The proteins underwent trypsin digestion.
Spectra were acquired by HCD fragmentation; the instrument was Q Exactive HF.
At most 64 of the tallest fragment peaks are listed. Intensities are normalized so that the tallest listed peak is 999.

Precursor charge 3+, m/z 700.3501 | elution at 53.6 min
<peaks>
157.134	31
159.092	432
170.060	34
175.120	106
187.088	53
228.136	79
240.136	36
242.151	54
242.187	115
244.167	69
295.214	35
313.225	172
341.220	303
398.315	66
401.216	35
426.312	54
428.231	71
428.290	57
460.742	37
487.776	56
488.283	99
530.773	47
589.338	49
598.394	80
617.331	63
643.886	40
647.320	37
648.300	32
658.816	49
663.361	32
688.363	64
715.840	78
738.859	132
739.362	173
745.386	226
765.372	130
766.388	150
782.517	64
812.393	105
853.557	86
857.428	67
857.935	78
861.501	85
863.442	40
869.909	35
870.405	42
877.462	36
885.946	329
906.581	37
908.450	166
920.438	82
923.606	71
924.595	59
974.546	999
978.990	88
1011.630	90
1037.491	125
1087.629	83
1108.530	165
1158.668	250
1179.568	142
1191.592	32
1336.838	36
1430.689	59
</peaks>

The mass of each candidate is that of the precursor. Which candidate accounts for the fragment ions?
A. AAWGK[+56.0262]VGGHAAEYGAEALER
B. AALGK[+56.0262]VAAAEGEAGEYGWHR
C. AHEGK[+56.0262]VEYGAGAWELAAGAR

AAWGK[+56.0262]VGGHAAEYGAEALER, choice A. Compare the matched b and y ions: 17 for A, 2 for B and 1 for C.

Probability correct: 90%
Annotated peaks: {"y1": 175.120, "y4": 488.283, "y5": 617.331, "y6": 688.363, "y7": 745.386, "y8": 908.450, "y9": 1037.491, "y10": 1108.530, "y11": 1179.568, "y12++": 658.816, "y14++": 715.840, "y15++": 765.372, "y16++": 857.428, "y17++": 885.946, "y18++": 978.990, "b9++": 460.742, "b12": 1191.592, "b8-NH3": 766.388, "internal-GK[+56.0262]V": 341.220, "internal-WGK[+56.0262]": 428.231, "imm. W": 159.092, "y16++ 13C": 857.935}